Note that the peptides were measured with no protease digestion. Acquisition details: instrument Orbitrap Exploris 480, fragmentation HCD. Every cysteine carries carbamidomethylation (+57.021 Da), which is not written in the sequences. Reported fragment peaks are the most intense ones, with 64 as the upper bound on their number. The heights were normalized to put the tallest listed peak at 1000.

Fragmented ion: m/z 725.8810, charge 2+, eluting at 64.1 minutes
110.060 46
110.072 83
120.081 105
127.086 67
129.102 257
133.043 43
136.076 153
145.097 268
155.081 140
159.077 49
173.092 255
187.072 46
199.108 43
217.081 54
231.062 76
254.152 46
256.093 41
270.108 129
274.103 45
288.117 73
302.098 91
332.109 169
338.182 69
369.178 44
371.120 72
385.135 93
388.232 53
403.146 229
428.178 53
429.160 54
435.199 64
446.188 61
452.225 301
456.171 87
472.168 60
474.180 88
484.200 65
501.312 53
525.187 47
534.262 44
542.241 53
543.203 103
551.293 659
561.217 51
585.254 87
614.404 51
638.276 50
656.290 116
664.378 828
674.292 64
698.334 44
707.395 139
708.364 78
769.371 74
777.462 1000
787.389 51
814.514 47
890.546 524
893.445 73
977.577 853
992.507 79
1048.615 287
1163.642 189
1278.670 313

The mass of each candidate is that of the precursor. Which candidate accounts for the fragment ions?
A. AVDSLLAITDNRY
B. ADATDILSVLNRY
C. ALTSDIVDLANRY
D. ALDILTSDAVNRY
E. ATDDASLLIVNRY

E (ATDDASLLIVNRY). Match counts for b and y ions: 2 for A, 7 for B, 2 for C, 4 for D and 16 for E.

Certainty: 99%
Assigned peaks: 338.182 [y2], 452.225 [y3], 551.293 [y4], 664.378 [y5], 777.462 [y6], 890.546 [y7], 977.577 [y8], 1048.615 [y9], 1163.642 [y10], 1278.670 [y11], 173.092 [b2], 288.117 [b3], 403.146 [b4], 474.180 [b5], 561.217 [b6], 787.389 [b8], 435.199 [y3-NH3], 534.262 [y4-NH3], 155.081 [b2-H2O], 270.108 [b3-H2O], 385.135 [b4-H2O], 456.171 [b5-H2O], 543.203 [b6-H2O], 656.290 [b7-H2O], 769.371 [b8-H2O], 145.097 [a2], 446.188 [a5], 159.077 [internal-AS], 187.072 [internal-DA], 217.081 [internal-TD], 231.062 [internal-DD], 256.093 [internal-DAS-H2O], 274.103 [internal-DAS], 302.098 [internal-DDA], 332.109 [internal-TDD], 136.076 [immonium Y]